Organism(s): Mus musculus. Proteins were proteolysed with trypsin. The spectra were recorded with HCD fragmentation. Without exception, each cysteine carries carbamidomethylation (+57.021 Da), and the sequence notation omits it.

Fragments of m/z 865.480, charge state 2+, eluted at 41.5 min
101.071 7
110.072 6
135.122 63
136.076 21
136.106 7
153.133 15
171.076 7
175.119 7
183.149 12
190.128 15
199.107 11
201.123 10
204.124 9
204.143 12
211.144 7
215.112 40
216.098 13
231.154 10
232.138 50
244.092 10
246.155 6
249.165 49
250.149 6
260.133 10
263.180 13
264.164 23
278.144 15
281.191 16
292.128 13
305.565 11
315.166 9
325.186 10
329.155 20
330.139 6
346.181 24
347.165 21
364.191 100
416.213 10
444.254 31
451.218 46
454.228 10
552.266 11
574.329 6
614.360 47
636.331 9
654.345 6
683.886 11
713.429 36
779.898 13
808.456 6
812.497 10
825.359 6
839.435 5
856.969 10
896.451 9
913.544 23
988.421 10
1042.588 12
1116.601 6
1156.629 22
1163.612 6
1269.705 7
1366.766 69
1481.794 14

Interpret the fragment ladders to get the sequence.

Since the precursor at m/z 865.480 has charge 2+, its neutral mass is 1728.945 Da.

We read the y series from the C-terminus, starting from water plus a proton (19.018):
y1 153.133: +134.115 = K(+6.02)
y2 281.191: +128.058 = Q
y3 444.254: +163.063 = Y
y5 614.360: +170.106 = a gap consistent with A + V, or G + L/I
y6 713.429: +99.069 = V
y7 812.497: +99.068 = V
y8 913.544: +101.047 = T
y9 1042.588: +129.044 = E
y10 1156.629: +114.041 = N
y11 1269.705: +113.076 = L/I
y12 1366.766: +97.061 = P
y13 1481.794: +115.028 = D
Subtracting the last y ion from MH+: 248.16 = unidentified residues

The b ladder begins at 1.007 (a proton) and is read from the N-terminus:
b 249.165: +248.158 = unidentified residues
b 364.191: +115.026 = D
b 574.329: +210.138 = a gap consistent with L/I + P
b 1116.601: +542.272 = unidentified residues

Reading, N- to C-terminus: <248.158>DPLNETVV<170.106>YQK(+6.02) (unresolved stretches are given as masses). I and L are not distinguished.

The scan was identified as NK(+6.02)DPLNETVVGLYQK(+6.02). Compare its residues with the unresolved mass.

NK(+6.02) weighs 248.158, for the gap of 248.158.
GL weighs 170.106, for the gap of 170.106.
Peptide mass: 1728.945 Da (calculated).

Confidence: confident, 99%
Annotation:
- immonium Q, 101.071
- y(1)-H2O, 135.122
- immonium Y, 136.076
- y(1)-NH3, 136.106
- y(1), 153.133
- internal PL-CO, 183.149
- internal TV, 201.123
- internal PL, 211.144
- internal NE-CO, 216.098
- b(2)-H2O, 231.154
- b(2)-NH3, 232.138
- internal NE, 244.092
- b(2), 249.165
- internal K(+6.02)D, 250.149
- y(2)-H2O, 263.180
- y(2)-NH3, 264.164
- y(2), 281.191
- internal YQ, 292.128
- internal PLN, 325.186
- b(3)-H2O, 346.181
- b(3)-NH3, 347.165
- b(3), 364.191
- y(3), 444.254
- b(8)-NH3^2, 451.218
- internal PLNE, 454.228
- b(5), 574.329
- y(5), 614.360
- internal PLNETV, 654.345
- y(12)^2, 683.886
- y(6), 713.429
- y(14)^2, 808.456
- y(7), 812.497
- precursor-NH3^2, 856.969
- y(8), 913.544
- y(9), 1042.588
- b(10), 1116.601
- y(10), 1156.629
- y(11), 1269.705
- y(12), 1366.766
- y(13), 1481.794